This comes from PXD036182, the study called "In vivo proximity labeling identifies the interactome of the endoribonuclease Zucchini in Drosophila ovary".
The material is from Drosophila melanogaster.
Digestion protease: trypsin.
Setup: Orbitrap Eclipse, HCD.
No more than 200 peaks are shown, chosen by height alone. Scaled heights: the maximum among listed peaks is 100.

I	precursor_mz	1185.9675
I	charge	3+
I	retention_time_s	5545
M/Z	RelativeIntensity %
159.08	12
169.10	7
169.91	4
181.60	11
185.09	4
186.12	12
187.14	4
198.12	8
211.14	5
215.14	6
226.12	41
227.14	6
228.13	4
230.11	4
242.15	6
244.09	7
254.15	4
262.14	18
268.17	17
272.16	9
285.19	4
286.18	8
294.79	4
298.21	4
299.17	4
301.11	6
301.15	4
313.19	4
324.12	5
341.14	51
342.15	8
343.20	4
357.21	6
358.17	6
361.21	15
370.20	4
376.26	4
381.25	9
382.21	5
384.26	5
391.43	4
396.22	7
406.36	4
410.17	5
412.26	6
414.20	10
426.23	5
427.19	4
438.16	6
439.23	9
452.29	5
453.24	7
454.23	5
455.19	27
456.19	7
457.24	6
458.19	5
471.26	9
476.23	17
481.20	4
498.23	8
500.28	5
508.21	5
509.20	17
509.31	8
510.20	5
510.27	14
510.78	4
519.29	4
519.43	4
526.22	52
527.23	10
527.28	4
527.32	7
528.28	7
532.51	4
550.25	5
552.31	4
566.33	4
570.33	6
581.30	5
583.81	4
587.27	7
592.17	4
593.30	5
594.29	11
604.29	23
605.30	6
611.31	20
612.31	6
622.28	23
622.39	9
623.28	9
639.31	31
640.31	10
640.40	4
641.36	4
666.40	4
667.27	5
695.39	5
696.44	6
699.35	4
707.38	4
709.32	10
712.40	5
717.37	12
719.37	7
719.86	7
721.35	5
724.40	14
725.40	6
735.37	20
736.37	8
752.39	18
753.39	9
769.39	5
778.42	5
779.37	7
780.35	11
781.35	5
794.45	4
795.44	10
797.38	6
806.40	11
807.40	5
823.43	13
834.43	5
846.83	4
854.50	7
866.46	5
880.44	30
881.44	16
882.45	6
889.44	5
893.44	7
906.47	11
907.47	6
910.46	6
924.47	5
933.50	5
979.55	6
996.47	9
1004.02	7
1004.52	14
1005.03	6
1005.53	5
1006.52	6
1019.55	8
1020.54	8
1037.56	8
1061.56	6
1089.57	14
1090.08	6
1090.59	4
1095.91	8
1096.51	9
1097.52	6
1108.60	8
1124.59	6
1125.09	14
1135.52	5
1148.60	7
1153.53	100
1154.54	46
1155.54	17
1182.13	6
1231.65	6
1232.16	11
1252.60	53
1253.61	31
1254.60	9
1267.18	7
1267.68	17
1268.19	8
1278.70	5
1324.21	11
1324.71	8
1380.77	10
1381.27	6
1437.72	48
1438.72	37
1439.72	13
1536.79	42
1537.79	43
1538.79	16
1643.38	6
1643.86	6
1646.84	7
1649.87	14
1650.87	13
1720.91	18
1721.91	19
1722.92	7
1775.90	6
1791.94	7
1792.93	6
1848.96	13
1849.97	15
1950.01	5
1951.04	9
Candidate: SALPQDNALLATLAGLGTGAAIVK(+57.02)VGTDYIQDVDK (fairly confident, 90%)
Molecular formula: C156H259N41O53
Calculated mass: 3554.8832 Da
Bonds covered: 24 of 34
Source protein: GEO09659p1 (Dmel\CG13220, Q6NP72)
Protein positions: 115-149
Order not fixed by the main ion series: S1-A2, P4-A8, T12-L13, A14-L16, T27-D28, D34-K35
Fragment annotation:
* 1153.53 = y10
* 1252.60 = y11
* 526.22 = PQDNA internal
* 341.14 = PQD internal
* 1437.72 = y12
* 1154.54 = y10 M+1
* 1537.79 = y13 M+1
* 1536.79 = y13
* 226.12 = PQ internal
* 1438.72 = y12 M+1
* 639.31 = PQDNAL internal
* 1253.61 = y11 M+1
* 880.44 = y7
* 455.19 = PQDN internal
* 604.29 = y5
* 1721.91 = y15 M+1
* 262.14 = y2
* 1720.91 = y15
* 1267.68 = y25 2+ M+1
* 476.23 = y4
* 268.17 = LAT-H2O internal
* 1155.54 = y10 M+2
* 881.44 = y7 M+1
* 1538.79 = y13 M+2
* 361.21 = y3
* 1849.97 = y17 M+1
* 1004.52 = y19 2+ M+1
* 1125.09 = y22 2+ M+1
* 1649.87 = y14
* 1848.96 = y17
* 1650.87 = y14 M+1
* 1439.72 = y12 M+2
* 717.37 = y6
* 159.08 = b2
* 1232.16 = y24 2+ M+1
* 594.29 = b6-H2O
* 780.35 = b8-NH3
* 527.23 = PQDNA internal M+1
* 709.32 = b7-NH3
* 640.31 = PQDNAL internal M+1
* 414.20 = DNAL internal
* 1096.51 = y9
* 272.16 = b3
* 1254.60 = y11 M+2
* 342.15 = PQD internal M+1
* 286.18 = LAT internal
* 1268.19 = y25 2+ M+2
* 198.12 = PQ-CO internal
* 456.19 = PQDN internal M+1
* 1004.02 = y19 2+
* 587.27 = y5-NH3
* 779.37 = b8-H2O
* 1267.18 = y25 2+
* 1791.94 = y16
* 244.09 = QD internal
* 1722.92 = y15 M+2
* 301.11 = DNA internal
* 1005.03 = y19 2+ M+2
* 1124.59 = y22 2+
* 797.38 = b8
* 605.30 = y5 M+1
* 1006.52 = b10-NH3
* 882.45 = y7 M+2
* 242.15 = IQ internal
* 412.26 = NALL internal
* 1792.93 = y16 M+1
* 1231.65 = y24 2+
* 215.14 = TL internal
* 910.46 = b9
* 357.21 = ATLA internal
* 1097.52 = y9 M+1
* 384.26 = VK(+57.02)V internal
* 1950.01 = y18
* 1135.52 = y10-H2O
* 211.14 = LP internal
* 781.35 = b8-NH3 M+1
* 1005.53 = y19 2+ M+3
* 458.19 = QDVD internal
* 454.23 = LPQD internal
* 285.19 = VK(+57.02) internal
* 301.15 = TGAA internal
* 298.21 = ALL internal
* 187.14 = TL-CO internal
* 228.13 = GLG internal
* 299.17 = NAL internal
* 254.15 = b3-H2O
* 343.20 = y3-H2O
* 313.19 = GAAI internal
* 230.11 = TGA internal